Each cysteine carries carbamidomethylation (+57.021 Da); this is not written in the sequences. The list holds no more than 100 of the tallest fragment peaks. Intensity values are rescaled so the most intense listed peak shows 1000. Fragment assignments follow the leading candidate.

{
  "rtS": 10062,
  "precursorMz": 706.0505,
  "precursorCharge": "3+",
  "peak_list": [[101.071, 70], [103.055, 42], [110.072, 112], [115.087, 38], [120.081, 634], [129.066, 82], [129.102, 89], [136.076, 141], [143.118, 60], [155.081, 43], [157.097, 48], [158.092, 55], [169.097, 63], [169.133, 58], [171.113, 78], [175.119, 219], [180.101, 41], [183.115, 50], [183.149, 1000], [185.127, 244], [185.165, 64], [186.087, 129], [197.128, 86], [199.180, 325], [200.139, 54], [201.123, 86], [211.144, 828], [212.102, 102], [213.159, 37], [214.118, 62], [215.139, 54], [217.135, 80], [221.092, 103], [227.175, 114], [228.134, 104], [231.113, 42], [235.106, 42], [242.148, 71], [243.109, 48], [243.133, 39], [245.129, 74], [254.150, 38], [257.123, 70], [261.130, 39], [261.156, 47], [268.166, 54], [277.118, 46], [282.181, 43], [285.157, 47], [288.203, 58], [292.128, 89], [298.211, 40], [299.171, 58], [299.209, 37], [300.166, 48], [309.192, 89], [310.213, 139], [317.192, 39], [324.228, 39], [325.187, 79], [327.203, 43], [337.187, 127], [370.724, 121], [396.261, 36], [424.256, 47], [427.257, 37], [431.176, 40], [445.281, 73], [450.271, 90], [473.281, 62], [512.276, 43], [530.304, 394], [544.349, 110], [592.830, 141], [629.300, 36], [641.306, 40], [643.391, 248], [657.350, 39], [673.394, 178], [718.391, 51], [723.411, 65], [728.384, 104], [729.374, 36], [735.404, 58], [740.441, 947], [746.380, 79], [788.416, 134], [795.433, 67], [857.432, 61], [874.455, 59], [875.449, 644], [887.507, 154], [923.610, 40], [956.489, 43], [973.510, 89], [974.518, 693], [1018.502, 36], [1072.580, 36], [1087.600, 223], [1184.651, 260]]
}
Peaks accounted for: y(1) at 175.119 | y(3) at 317.192 | y(5) at 473.281 | y(6) at 530.304 | y(7) at 643.391 | y(8) at 740.441 | y(8)++ at 370.724 | y(9) at 887.507 | y(11) at 1072.580 | y(16)++ at 735.404 | b(2) at 221.092 | b(3) at 292.128 | b(9) at 746.380 | b(12) at 973.510 | y(1)-NH3 at 158.092 | y(3)-NH3 at 300.166 | y(8)-NH3 at 723.411 | b(8)-H2O at 629.300 | a(9) at 718.391 | internal-GGA at 186.087 | internal-GGV at 214.118 | internal-GLG at 228.134 | internal-AGL at 242.148 | internal-GGAG at 243.109 | internal-AGQ at 257.123 | internal-PLG at 268.166 | internal-GLGG at 285.157 | internal-AGLG at 299.171 | internal-PLGG at 325.187 | internal-LGGV at 327.203 | internal-PLGGV at 424.256 | Imm-Q at 101.071 | Imm-F at 120.081 | Imm-Y at 136.076
Top candidate: YGAAGLGGVLGGAGQFPLGGVAAR
Estimated probability: 0.99
PTMs: none
Theoretical neutral mass: 2115.1225 Da
Backbone bonds with an ion: 13 of 23

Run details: The sample was sourced from Homo sapiens. Conditions of this sample: material: breast tumour tissue (FFPE) spiked with super-SILAC mix. Proteins were cut into peptides with trypsin. Fragmentation was carried out by HCD.